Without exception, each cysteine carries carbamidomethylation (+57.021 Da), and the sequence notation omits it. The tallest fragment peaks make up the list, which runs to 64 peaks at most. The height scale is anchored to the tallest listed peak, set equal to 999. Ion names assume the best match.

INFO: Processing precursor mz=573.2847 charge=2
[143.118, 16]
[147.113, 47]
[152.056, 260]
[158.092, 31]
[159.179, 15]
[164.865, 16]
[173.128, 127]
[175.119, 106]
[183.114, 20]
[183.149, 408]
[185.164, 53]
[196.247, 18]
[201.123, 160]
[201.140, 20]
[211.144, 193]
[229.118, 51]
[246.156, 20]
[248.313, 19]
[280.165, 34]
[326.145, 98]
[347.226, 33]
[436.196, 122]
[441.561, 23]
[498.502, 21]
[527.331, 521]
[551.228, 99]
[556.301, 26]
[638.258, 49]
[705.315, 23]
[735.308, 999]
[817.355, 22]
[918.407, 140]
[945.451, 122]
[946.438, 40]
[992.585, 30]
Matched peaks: [(158.092, "y1-NH3"), (173.128, "a2"), (175.119, "y1"), (183.114, "b2-H2O"), (183.149, "PI-CO internal"), (201.123, "b2"), (211.144, "PI internal"), (280.165, "b3-H2O"), (436.196, "y3"), (551.228, "y4"), (638.258, "y5"), (735.308, "y6"), (945.451, "y8")]
Leading candidate: VTPIPSDCTR
Confidence in the match: 0.99
Error: +0.2 ppm | Intensity explained: 62% | Backbone bonds with an ion: 6 of 9 | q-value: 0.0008 | Protein match: Small ribosomal subunit protein uS11 (rps-14, P48150) | Species: Caenorhabditis elegans | Observed mass: 1144.555 Da | Specificity: one end was not made by the enzyme

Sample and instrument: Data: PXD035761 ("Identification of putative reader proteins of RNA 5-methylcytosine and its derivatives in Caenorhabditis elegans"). Derived from Caenorhabditis elegans. The sample: material: whole worm lysate, RNA bait pulldown; time: gravid adult; medium: NGM plates with E. coli HB101. Digestion protease: trypsin. The peptides were measured on Q Exactive. The peak lists were processed by MaxQuant, which moves fragments of known charge to their 1+ m/z.